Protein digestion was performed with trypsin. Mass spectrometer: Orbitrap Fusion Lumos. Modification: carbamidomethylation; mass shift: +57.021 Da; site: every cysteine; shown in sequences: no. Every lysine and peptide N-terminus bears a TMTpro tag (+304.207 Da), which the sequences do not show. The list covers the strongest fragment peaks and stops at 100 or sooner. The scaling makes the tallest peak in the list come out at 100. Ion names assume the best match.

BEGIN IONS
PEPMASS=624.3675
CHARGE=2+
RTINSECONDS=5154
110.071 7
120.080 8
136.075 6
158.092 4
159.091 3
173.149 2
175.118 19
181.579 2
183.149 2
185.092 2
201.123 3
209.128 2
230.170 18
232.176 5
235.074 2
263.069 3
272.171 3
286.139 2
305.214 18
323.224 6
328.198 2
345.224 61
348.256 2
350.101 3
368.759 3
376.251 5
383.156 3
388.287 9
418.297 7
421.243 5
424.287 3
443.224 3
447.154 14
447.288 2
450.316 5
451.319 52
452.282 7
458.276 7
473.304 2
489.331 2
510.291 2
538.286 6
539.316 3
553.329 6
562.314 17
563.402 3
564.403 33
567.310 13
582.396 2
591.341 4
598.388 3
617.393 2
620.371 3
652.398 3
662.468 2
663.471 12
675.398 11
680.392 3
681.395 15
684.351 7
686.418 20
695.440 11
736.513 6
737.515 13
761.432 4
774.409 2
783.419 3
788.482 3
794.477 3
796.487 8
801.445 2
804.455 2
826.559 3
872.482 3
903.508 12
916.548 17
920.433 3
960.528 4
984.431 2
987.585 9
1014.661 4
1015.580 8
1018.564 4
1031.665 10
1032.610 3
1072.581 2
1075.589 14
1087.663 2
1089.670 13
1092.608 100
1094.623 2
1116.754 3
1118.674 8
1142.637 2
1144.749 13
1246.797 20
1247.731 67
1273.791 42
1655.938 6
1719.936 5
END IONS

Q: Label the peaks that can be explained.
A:
| m/z | ion |
|---|---|
| 175.118 | y1+ +R |
| 345.224 | y3+ +GL |
| 686.418 | y6+ +IID |
| 801.445 | y7+ +D |
| 872.482 | y8+ +A |
| 376.251 | b1+ +A |
| 447.288 | b2+ +A |
| 562.314 | b3+ +D |
| 675.398 | b4+ +I |
| 788.482 | b5+ +I |
| 903.508 | b6+ +D |
| 960.528 | b7+ +G |
| 158.092 | y1-NH3+ |
| 328.198 | y3-NH3+ |
| 443.224 | y4-NH3+ |
| 348.256 | a1+ |
| 1247.731 | parent+ |
| 305.214 | intact tag |

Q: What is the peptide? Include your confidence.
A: AADIIDGLR
Confidence in the match: 0.99